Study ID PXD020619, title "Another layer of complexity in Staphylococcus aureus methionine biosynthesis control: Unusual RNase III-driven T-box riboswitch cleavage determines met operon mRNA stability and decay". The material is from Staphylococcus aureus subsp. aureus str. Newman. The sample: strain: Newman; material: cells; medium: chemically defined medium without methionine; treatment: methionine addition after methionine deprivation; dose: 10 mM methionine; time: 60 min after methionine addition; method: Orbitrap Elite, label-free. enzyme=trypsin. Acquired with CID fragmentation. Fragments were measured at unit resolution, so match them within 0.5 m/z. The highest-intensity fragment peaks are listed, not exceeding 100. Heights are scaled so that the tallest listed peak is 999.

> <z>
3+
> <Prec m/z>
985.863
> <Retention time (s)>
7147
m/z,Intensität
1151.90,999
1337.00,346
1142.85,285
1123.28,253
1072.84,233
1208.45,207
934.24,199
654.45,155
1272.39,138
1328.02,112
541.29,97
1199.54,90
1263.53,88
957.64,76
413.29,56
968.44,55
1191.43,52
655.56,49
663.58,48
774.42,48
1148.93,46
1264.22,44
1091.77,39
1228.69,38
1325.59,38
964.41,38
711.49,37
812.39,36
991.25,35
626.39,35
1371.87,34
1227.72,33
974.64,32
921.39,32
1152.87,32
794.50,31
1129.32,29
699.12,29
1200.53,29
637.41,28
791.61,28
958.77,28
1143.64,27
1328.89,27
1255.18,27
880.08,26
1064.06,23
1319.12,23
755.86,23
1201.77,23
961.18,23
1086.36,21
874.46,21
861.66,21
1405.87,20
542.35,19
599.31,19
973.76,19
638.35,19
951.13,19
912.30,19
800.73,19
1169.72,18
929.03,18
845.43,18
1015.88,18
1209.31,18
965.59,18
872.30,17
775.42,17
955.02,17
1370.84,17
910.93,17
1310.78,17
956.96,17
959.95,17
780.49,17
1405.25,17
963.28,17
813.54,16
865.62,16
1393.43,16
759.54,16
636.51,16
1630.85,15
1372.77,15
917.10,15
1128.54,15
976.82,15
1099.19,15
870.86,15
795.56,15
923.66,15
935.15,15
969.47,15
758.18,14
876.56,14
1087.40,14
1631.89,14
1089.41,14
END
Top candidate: [Carbamidomethyl]-IIEQIGTYNPTSANAPEIKVDEALALK 0.85
Modified residues: carbamidomethylation on the N-terminus | Calculated monoisotopic mass: 2954.5601 Da | Cleavages seen: 13 of 26 | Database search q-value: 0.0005 | From protein: Small ribosomal subunit protein bS16 (rpsP, A6QGD8) | Organism: Staphylococcus aureus | Order taken from the database: I1-I2, P10-S12, E17-K27
Identified fragments:
1228.69 y11+
1325.59 y12+ +P
663.58 y12++
699.12 y13++ +A
755.86 y14++ +N
791.61 y15++ +A
934.24 y18++ +PTS
991.25 y19++ +N
1072.84 y20++ +Y
1123.28 y21++ +T
1151.90 y22++ +G
1208.45 y23++ +I
1272.39 y24++ +Q
1337.00 y25++ +E
413.29 b3+ +[Carbamidomethyl]-IIE
541.29 b4+ +Q
654.45 b5+ +I
711.49 b6+ +G
812.39 b7+ +T
1142.85 y22-H2O++
637.41 b5-NH3+
794.50 b7-H2O+
957.64 b8-H2O+
1199.54 y23-H2O++ or y23-NH3++
1263.53 y24-H2O++ or y24-NH3++
1328.02 y25-H2O++ or y25-NH3++
542.35 b4+ isotope
655.56 b5+ isotope
795.56 b7-H2O+ isotope
813.54 b7+ isotope
958.77 b8-H2O+ isotope